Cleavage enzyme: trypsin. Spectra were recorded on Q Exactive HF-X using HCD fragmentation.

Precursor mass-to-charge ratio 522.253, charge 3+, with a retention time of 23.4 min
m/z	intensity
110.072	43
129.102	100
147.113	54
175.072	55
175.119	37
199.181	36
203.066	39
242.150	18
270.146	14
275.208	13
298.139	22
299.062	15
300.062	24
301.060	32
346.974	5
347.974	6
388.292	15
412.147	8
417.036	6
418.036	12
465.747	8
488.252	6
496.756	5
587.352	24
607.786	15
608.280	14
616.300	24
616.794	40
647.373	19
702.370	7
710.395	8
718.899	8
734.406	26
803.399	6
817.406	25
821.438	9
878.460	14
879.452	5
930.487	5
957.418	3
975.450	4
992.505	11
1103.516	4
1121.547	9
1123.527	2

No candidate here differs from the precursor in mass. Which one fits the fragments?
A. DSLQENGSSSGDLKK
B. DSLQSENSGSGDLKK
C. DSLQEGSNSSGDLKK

Choose A, DSLQENGSSSGDLKK. Totals of matched b and y ions: 11 for A, 6 for B and 9 for C.

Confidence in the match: very high, 99%
Ions assigned: 129.102: y1-H2O, 147.113: y1, 175.072: a2, 203.066: b2, 242.150: int LQ, 275.208: y2, 298.139: b3-H2O, 388.292: y3, 496.756: y10(2+), 616.300: y12-H2O(2+), 616.794: y12-NH3(2+), 647.373: y6, 734.406: y7, 821.438: y8, 878.460: y9, 992.505: y10, 1121.547: y11